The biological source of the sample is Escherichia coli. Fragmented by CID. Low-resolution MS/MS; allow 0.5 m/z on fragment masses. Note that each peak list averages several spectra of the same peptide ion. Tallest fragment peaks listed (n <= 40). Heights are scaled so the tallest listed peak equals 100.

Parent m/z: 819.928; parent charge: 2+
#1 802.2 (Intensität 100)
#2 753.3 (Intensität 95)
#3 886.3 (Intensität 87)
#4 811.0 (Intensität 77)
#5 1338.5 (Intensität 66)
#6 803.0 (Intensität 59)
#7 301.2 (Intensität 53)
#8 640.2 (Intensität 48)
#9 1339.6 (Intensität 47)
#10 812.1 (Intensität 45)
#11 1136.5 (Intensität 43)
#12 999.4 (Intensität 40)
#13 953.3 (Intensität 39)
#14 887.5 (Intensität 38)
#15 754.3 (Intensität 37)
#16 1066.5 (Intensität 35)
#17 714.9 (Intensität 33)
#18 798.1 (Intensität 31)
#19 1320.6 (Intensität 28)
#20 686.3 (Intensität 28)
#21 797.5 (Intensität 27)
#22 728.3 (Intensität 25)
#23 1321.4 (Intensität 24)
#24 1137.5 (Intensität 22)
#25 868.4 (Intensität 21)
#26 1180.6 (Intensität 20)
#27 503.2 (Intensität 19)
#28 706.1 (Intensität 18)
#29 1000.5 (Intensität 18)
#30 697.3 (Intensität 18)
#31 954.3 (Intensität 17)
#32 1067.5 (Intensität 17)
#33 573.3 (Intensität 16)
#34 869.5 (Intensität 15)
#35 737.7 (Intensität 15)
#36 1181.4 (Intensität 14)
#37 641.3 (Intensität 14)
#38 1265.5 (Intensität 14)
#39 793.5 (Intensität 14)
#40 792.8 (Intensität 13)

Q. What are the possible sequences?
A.
  PLYEHIAELNGTPGK (very high)

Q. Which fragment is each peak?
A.
- 301.2: y3
- 573.3: y6
- 686.3: y7
- 886.3: y9
- 999.4: y10
- 1136.5: y11
- 1265.5: y12
- 714.9: y13^2
- 503.2: b4
- 640.2: b5
- 753.3: b6
- 953.3: b8
- 1066.5: b9
- 1180.6: b10
- 1338.5: b12
- 868.4: y9-H2O
- 1320.6: b12-H2O
- 811.0: p-H2O^2
- 641.3: b5 13C
- 754.3: b6 13C
- 954.3: b8 13C
- 1000.5: y10 13C
- 1067.5: b9 13C
- 1137.5: y11 13C
- 1181.4: b10 13C
- 1321.4: b12-H2O 13C
- 1339.6: b12 13C